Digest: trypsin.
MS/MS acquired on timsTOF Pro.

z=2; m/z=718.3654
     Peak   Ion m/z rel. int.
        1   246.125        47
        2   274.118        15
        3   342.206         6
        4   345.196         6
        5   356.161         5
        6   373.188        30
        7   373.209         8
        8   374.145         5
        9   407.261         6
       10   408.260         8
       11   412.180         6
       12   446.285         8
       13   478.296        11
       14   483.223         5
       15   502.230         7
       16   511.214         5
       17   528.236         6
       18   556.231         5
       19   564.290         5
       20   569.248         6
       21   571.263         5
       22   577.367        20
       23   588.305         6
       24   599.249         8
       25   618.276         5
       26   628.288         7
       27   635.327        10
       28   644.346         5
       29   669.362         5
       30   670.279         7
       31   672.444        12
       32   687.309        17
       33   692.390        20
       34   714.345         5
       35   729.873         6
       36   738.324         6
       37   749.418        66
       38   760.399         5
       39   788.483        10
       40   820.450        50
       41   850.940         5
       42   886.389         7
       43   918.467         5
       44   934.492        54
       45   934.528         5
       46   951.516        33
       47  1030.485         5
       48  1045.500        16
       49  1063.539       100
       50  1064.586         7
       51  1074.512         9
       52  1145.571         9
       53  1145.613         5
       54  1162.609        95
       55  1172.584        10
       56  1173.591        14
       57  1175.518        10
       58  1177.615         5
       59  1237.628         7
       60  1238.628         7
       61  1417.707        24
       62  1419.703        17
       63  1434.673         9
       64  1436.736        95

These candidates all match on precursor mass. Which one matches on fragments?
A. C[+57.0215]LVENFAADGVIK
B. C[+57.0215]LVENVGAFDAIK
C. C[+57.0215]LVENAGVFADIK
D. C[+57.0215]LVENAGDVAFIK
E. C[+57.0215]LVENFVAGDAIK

Choice D, C[+57.0215]LVENAGDVAFIK. b and y ions matched: 7 for A, 7 for B, 10 for C, 13 for D and 7 for E.

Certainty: almost certain
Ion assignments:
246.125 → a2
274.118 → b2
345.196 → a3
373.188 → b3
407.261 → y3
478.296 → y4
502.230 → b4
577.367 → y5
599.249 → b5-NH3
670.279 → b6-NH3
687.309 → b6
692.390 → y6
749.418 → y7
820.450 → y8
934.492 → y9
1063.539 → y10
1145.571 → y11-NH3
1162.609 → y11